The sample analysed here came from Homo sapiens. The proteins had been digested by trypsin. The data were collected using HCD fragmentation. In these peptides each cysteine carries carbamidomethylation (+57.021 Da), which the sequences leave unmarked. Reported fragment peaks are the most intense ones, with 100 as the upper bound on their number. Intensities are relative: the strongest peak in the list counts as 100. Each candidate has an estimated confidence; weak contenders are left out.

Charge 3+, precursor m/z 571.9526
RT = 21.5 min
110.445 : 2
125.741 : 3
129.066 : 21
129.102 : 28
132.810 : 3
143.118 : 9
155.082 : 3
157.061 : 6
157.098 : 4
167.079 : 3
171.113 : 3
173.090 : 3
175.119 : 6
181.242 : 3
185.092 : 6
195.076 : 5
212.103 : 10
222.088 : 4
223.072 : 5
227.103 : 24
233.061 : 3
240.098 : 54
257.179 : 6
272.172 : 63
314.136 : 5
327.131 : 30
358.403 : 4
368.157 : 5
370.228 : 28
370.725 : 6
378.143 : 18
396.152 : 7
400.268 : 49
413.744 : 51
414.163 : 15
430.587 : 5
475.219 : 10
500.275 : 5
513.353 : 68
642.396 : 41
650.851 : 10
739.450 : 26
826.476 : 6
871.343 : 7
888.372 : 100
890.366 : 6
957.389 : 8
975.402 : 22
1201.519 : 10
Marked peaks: 888.372 (b9+), 513.353 (y4+), 272.172 (y2+), 240.098 (b2+), 413.744 (y7++), 400.268 (y3+), 642.396 (y5+), 327.131 (b3+), 370.228 (y6++), 739.450 (y6+), 227.103 (int(PE)), 975.402 (b10+), 414.163 (b4+), 650.851 (y12++), 212.103 (a2+), 957.389 (b10-H2O+), 396.152 (b4-H2O+), 871.343 (b9-NH3+), 826.476 (y7+), 175.119 (y1+), 185.092 (int(SP)), 257.179 (y4++), 223.072 (b2-NH3+), 314.136 (int(SPE)), 222.088 (b2-H2O+), 157.098 (int(SP-CO))
Possible identities:
1. [-17.0265]-QQSSSSKGDSPELKPR (confidence 0.99)
Modifications: cyclisation to pyroglutamate on the N-terminus
Formula: C70H116N22O28
Precursor mass error: +1.8 ppm
Intensity explained: 80%
Cleavages seen: 10 of 15
Protein: Disabled homolog 2-interacting protein (DAB2IP, Q5VWQ8)
Protein positions: 969-984
Taxon: Homo sapiens
Residues the ladder does not order: Q1-Q2, S5-D9